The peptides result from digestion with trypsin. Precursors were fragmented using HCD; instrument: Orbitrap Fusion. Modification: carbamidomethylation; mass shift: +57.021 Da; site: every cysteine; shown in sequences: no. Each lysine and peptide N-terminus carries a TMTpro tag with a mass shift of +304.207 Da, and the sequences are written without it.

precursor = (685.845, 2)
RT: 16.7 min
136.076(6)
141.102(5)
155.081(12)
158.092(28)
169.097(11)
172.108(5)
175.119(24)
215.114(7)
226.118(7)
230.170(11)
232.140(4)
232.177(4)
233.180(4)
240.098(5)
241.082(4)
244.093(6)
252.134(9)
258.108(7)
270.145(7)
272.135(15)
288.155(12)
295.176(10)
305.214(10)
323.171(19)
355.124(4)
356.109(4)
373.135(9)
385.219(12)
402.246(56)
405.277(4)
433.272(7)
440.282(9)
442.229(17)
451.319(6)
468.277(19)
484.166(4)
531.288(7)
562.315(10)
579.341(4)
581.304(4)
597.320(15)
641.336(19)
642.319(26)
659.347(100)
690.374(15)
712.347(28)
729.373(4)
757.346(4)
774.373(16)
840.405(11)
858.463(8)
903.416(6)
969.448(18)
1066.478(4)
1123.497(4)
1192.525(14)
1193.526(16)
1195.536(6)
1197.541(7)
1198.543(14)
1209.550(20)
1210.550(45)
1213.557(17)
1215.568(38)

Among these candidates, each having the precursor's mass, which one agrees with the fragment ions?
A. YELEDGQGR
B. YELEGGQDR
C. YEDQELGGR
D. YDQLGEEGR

C fits best.

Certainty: high
Identified fragments: imm Y = 136.076; y1-NH3 = 158.092; y1 = 175.119; y2-NH3 = 215.114; y2 = 232.140; int(QE-H2O) = 240.098; int(DQ) = 244.093; int(QE) = 258.108; y3-NH3 = 272.135; whole tag = 305.214; int(EDQ-H2O) = 355.124; int(EDQ) = 373.135; y4-NH3 = 385.219; y4 = 402.246; a1 = 440.282; b1 = 468.277; y5 = 531.288; b2 = 597.320; y6-H2O = 641.336; y6-NH3 = 642.319; y6 = 659.347; b3 = 712.347; y7-NH3 = 757.346; y7 = 774.373; b4 = 840.405; y8 = 903.416; b5 = 969.448